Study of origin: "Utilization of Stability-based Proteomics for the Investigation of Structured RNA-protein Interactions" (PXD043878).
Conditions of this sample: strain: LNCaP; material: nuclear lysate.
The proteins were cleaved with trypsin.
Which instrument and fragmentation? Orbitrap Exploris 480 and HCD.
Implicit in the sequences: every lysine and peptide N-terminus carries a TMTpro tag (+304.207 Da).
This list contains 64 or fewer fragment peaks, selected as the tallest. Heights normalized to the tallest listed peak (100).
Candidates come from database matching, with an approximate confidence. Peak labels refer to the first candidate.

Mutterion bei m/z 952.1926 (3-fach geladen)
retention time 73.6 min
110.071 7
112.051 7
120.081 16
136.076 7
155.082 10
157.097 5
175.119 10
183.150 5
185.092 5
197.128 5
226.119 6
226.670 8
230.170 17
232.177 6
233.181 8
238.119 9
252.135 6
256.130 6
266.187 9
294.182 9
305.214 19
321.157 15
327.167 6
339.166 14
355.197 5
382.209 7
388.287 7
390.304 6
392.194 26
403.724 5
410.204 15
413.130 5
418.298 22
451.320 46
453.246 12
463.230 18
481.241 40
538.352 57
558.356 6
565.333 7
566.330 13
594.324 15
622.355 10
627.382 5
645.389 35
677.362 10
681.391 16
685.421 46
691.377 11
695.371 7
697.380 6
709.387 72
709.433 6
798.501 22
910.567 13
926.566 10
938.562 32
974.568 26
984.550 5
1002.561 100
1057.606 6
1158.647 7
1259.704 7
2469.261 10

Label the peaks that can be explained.
451.320 = y1 +K, 538.352 = y2 +S, 685.421 = y3 +F, 798.501 = y4 +L, 926.566 = y5 +Q, 1057.606 = y6 +M, 1158.647 = y7 +T, 1259.704 = y8 +T, 418.298 = b1 +L, 565.333 = b2 +M(ox), 622.355 = b3 +G, 709.387 = b4 +S, 1002.561 = b7 +PPV, 558.356 = b3-CH4SO, 645.389 = b4-CH4SO, 691.377 = b4-H2O, 938.562 = b7-CH4SO, 984.550 = b7-H2O, 390.304 = a1, 681.391 = a4, 974.568 = a7, 155.082 = internal-PG, 157.097 = internal-SP-CO, 185.092 = internal-SP, 197.128 = internal-PV, 238.119 = internal-PSA-H2O, 252.135 = internal-PGP, 256.130 = internal-PSA, 294.182 = internal-PPV, 327.167 = internal-PSAA, 339.166 = internal-GSPP, 410.204 = internal-PGPSA, 481.241 = internal-PGPSAA, 120.081 = imm F, 305.214 = intact tag

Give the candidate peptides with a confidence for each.
LM(ox)GSPPVPGPSAALTTMQLFSK
How sure: very strong, 99%
Competing matches: nothing close